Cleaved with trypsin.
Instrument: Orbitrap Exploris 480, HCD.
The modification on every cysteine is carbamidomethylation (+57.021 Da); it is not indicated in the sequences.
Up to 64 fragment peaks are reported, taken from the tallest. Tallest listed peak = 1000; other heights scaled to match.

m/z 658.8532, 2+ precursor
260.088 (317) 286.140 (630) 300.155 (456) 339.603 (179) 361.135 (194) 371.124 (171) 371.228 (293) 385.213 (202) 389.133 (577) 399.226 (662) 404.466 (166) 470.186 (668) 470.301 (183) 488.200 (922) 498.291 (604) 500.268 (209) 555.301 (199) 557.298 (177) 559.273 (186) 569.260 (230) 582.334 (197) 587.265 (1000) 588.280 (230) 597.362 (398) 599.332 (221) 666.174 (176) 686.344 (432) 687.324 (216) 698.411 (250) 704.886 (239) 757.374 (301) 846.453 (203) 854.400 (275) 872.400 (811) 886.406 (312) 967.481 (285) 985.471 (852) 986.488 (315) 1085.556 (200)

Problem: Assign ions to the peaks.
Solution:
- 260.088: b3
- 286.140: internal GEV
- 300.155: internal ADL
- 361.135: a4
- 371.124: b4-H2O
- 389.133: b4
- 399.226: internal VADL
- 470.186: b5-H2O
- 488.200: b5
- 559.273: a6
- 569.260: b6-H2O
- 587.265: b6
- 686.344: b7
- 757.374: b8
- 854.400: b9-H2O
- 872.400: b9
- 967.481: b10-H2O
- 985.471: b10

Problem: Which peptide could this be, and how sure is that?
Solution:
  SDGEVVVADLVTL (confident, 99%)

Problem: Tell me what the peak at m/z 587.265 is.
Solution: The peak at m/z 587.265 is b6: the first 6 residues (SDGEVV), charge 1+.